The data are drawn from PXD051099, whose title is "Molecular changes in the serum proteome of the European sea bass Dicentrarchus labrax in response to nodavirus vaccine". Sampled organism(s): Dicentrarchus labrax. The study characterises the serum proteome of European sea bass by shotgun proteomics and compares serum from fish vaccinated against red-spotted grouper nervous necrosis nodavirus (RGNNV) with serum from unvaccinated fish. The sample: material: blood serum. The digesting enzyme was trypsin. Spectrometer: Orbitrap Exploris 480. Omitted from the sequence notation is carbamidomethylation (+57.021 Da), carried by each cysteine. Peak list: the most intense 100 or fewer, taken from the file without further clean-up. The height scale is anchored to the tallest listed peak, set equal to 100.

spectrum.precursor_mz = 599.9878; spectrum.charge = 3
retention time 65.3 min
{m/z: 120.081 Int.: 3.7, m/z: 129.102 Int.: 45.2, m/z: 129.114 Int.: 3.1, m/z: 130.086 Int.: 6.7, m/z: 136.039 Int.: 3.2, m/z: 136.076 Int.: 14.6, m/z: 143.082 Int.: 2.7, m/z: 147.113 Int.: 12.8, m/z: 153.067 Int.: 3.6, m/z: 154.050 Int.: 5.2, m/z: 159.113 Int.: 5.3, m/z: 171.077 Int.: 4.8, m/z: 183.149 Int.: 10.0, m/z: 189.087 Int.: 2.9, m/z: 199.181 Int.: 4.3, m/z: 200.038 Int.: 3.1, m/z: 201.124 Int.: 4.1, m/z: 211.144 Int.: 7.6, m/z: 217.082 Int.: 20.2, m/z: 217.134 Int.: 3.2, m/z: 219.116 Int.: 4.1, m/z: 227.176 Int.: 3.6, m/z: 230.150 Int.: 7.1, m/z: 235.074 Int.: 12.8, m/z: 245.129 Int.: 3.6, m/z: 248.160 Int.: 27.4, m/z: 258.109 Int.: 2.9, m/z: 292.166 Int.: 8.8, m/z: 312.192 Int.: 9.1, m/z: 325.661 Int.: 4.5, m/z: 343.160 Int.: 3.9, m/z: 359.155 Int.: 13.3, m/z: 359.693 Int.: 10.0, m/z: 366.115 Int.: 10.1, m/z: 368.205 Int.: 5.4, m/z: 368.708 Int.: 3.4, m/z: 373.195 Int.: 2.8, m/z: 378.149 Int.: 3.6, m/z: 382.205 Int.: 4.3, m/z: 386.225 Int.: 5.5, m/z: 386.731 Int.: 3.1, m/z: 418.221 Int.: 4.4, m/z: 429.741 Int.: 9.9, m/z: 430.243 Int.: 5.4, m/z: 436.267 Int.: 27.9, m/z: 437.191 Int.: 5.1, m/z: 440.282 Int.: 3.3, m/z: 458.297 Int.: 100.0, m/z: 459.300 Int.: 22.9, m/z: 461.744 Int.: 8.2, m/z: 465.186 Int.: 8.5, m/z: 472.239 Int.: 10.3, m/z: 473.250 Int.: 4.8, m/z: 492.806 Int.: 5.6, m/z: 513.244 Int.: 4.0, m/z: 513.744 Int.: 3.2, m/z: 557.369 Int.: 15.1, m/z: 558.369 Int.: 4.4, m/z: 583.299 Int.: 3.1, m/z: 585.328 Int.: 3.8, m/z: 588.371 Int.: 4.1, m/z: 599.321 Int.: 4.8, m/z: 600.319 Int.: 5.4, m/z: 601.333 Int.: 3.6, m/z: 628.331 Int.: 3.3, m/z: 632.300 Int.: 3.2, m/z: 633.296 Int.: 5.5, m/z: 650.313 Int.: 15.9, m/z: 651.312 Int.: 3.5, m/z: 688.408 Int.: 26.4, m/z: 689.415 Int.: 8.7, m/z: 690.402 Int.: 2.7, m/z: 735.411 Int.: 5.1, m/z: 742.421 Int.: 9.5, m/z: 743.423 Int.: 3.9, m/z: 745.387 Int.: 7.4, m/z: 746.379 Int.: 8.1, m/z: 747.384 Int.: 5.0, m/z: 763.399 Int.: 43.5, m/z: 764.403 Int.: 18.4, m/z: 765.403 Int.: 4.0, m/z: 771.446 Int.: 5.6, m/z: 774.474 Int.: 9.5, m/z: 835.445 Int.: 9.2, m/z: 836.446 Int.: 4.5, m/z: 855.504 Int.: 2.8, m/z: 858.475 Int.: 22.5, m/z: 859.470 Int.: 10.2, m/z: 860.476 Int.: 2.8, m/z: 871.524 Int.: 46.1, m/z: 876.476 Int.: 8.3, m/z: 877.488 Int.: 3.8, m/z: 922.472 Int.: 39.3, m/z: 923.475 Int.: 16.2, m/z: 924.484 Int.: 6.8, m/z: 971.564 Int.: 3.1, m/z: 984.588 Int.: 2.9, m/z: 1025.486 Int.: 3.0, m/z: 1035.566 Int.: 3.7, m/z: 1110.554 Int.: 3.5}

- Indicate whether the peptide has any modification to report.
  Yes: oxidation on M9.

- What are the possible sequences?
  YKTEQLISM(ox)MVPITK (confidence 99%)

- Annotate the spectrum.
  129.102 is y1-H2O, 130.086 is y1-NH3, 136.076 is imm(Y), 147.113 is y1, 183.149 is int. PI-CO, 199.181 is int. LI-CO, 201.124 is int. IS, 211.144 is int. PI, 227.176 is int. LI, 230.150 is y2-H2O, 235.074 is int. SM(ox), 248.160 is y2, 258.109 is int. EQ, 292.166 is b2, 312.192 is int. PIT, 325.661 is b5²⁺, 359.155 is int. TEQ, 366.115 is int. SM(ox)M, 373.195 is b6-H2O²⁺, 378.149 is int. M(ox)MV, 382.205 is b6²⁺, 386.225 is y7-CH4SO²⁺, 386.731 is y7-CH4SO²⁺ 13C, 418.221 is y7²⁺, 429.741 is b7-H2O²⁺, 430.243 is b7-H2O²⁺ 13C, 440.282 is y4-H2O, 458.297 is y4, 459.300 is y4 13C, 461.744 is y8²⁺, 465.186 is int. SM(ox)MV, 472.239 is int. TEQL, 473.250 is b8-H2O²⁺, 557.369 is y5, 558.369 is y5 13C, 632.300 is b5-H2O, 633.296 is b5-NH3, 650.313 is b5, 651.312 is b5 13C, 688.408 is y6, 689.415 is y6 13C, 745.387 is b6-H2O, 746.379 is b6-NH3, 747.384 is b6-NH3 13C, 763.399 is b6, 764.403 is b6 13C, 765.403 is b6 13C2, 771.446 is y7-CH4SO, 835.445 is y7, 836.446 is y7 13C, 858.475 is b7-H2O, 876.476 is b7, 922.472 is y8, 923.475 is y8 13C, 924.484 is y8 13C2, 971.564 is y9-CH4SO, 1035.566 is y9, 1110.554 is b9

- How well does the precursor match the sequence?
  The calculated m/z is 599.9878, so the error is 0.0 ppm.

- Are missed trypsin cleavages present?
  1, after K2.

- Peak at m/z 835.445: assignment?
  m/z 835.445 is identified as y7, representing the last 7 residues (MMVPITK), charge 1+.